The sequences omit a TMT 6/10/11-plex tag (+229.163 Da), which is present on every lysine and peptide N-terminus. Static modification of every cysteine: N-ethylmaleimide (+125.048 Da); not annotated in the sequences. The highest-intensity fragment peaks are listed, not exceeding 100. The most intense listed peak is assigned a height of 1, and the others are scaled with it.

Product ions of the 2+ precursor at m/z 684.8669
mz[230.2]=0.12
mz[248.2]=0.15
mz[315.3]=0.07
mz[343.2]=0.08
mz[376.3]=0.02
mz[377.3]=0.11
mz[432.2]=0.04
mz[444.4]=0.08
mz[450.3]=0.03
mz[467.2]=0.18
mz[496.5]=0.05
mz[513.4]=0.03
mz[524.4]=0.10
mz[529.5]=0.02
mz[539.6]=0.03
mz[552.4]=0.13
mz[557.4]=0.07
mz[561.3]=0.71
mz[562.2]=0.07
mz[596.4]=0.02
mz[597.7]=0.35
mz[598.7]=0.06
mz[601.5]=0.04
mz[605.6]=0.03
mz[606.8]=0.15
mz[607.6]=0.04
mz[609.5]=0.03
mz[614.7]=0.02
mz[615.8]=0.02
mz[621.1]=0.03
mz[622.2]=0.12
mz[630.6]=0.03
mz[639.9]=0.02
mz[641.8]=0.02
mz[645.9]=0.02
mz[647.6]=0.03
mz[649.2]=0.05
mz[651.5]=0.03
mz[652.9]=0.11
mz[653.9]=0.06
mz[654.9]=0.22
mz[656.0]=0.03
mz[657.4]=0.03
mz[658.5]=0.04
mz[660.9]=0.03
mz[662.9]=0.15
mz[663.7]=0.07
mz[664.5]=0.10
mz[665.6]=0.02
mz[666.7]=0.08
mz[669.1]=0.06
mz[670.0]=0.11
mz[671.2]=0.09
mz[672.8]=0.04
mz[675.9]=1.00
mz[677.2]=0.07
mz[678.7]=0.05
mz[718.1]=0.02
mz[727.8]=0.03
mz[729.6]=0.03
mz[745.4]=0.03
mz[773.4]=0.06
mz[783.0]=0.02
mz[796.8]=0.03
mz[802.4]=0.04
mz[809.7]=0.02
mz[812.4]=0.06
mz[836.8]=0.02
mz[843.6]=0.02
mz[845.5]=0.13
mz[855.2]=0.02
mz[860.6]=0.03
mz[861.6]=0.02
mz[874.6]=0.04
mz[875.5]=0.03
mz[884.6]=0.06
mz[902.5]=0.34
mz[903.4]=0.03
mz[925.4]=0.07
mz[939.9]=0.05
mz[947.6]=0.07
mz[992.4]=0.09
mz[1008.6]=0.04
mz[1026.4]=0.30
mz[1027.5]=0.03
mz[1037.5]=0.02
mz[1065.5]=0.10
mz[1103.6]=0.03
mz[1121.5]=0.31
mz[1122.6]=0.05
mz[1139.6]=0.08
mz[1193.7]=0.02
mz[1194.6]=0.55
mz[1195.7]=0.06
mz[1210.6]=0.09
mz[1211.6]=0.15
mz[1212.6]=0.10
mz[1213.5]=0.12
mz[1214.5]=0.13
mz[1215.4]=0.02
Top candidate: ITLESEYER
Est. probability: 0.99
PTMs: only the fixed ones
Theoretical neutral mass: 1367.7136 Da
Error: +4.2 ppm
Source protein: Synaptojanin-2-binding protein (Q6Y642)
Location: 137-145
Precursor neutral mass: 1367.719 Da
Order taken from the database: E4-S5
Explained peaks:
- 675.9: prec-H2O++
- 1194.6: b(8)+
- 902.5: b(6)+
- 1026.4: y(8)+
- 467.2: y(3)+
- 1065.5: b(7)+
- 444.4: b(2)+
- 343.2: b(1)+
- 557.4: b(3)+
- 925.4: y(7)+
- 315.3: a(1)+
- 884.6: b(6)-H2O+
- 812.4: y(6)+
- 1195.7: b(8)+ iso1
- 773.4: b(5)+
- 658.5: a(4)+
- 903.4: b(6)+ iso1
- 1027.5: y(8)+ iso1

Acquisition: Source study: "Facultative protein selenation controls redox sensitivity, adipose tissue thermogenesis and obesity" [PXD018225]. Source species: Mus musculus. The digestion used trypsin. Acquired on LTQ Orbitrap Velos with CID. Expect fragment mass errors of up to 0.5 m/z.